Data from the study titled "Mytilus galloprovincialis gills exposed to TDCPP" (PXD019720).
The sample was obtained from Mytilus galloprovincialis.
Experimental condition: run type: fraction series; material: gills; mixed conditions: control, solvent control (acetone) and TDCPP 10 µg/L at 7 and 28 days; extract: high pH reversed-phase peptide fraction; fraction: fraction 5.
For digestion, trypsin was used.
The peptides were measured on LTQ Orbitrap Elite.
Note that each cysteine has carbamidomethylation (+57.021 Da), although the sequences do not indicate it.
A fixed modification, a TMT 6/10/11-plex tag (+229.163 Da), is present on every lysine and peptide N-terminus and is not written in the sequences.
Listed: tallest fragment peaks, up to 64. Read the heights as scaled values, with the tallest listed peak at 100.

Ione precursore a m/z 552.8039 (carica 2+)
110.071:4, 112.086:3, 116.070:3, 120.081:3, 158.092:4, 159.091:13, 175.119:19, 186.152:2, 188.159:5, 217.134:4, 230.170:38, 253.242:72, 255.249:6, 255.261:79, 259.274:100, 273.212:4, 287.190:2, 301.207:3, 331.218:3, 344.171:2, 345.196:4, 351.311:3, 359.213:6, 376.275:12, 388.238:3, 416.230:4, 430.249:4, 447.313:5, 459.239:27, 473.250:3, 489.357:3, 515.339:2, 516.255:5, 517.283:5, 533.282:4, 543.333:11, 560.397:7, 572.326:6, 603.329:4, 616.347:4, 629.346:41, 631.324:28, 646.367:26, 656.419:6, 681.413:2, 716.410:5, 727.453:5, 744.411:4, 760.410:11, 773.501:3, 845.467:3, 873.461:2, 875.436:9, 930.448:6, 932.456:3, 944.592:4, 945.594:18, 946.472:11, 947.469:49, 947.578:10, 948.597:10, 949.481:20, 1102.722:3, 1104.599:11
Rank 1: GGDLGPFGR [99%]
Elemental formula: C46[13C]4H78N13[15N]O14
Calculated monoisotopic mass: 1103.5926 Da
Precursor mass error: +0.5 ppm
Intensity explained: 25%
Precursor neutral mass: 1103.593 Da
Fragment matches:
110.071:4 "?", 112.086:3 "R-NH3 immonium", 116.070:3 "?", 120.081:3 "F immonium", 158.092:4 "y1-NH3", 159.091:13 "?", 175.119:19 "y1", 186.152:2 "?", 188.159:5 "?", 217.134:4 "?", 230.170:38 "cleaved tag", 253.242:72 "?", 255.249:6 "?", 255.261:79 "?", 259.274:100 "?", 273.212:4 "?", 287.190:2 "b1", 301.207:3 "?", 331.218:3 "?", 344.171:2 "?", 345.196:4 "?", 351.311:3 "?", 359.213:6 "?", 376.275:12 "?", 388.238:3 "?", 416.230:4 "?", 430.249:4 "?", 447.313:5 "?", 459.239:27 "b3", 473.250:3 "?", 489.357:3 "?", 515.339:2 "?", 516.255:5 "y5-NH3", 517.283:5 "?", 533.282:4 "y5", 543.333:11 "?", 560.397:7 "?", 572.326:6 "b4", 603.329:4 "?", 616.347:4 "?", 629.346:41 "b5", 631.324:28 "?", 646.367:26 "y6", 656.419:6 "?", 681.413:2 "?", 716.410:5 "?", 727.453:5 "?", 744.411:4 "?", 760.410:11 "?", 773.501:3 "?", 845.467:3 "a7", 873.461:2 "b7", 875.436:9 "?", 930.448:6 "?", 932.456:3 "?", 944.592:4 "?", 945.594:18 "?", 946.472:11 "?", 947.469:49 "?", 947.578:10 "?", 948.597:10 "?", 949.481:20 "?", 1102.722:3 "?", 1104.599:11 "parent"